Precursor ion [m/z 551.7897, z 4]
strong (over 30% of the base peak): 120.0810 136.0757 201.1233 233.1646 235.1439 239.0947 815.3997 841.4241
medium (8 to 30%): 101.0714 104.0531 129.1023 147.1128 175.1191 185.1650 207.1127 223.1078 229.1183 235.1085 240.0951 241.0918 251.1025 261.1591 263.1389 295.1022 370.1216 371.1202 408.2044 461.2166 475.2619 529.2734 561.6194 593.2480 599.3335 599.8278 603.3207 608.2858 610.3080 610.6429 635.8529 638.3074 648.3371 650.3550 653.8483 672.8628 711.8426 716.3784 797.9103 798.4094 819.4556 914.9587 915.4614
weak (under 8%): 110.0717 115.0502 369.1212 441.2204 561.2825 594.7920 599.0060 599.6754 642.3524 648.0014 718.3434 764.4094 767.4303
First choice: YVLFSYSFSYKHLKHER
Certainty: 0.99
Calculated monoisotopic mass: 2203.1215 Da
Error: +3.7 ppm
Explained intensity: 55%
Bond coverage: 10 of 16
Identified fragments: 175.1191 y1, 441.2204 y3, 819.4556 y6, 599.3335 y9^2, 672.8628 y10^2, 716.3784 y11^2, 797.9103 y12^2, 841.4241 y13^2, 561.2825 y13^3, 914.9587 y14^2, 610.3080 y14^3, 648.0014 y15^3, 263.1389 b2, 235.1439 a2, 207.1127 FS-CO internal, 223.1078 SY-CO internal, 233.1646 LF-CO internal, 235.1085 FS internal, 251.1025 SY internal, 261.1591 LF internal, 110.0717 H immonium, 120.0810 F immonium, 136.0757 Y immonium, 561.6194 y13^3 isotope, 610.6429 y14^3 isotope, 648.3371 y15^3 isotope, 798.4094 y12^2 isotope, 915.4614 y14^2 isotope

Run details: Species: Homo sapiens. Conditions of this sample: extract: K-GG peptide immunoprecipitation; dose: 10 mg protein input. The technique used to fragment the peptides was HCD.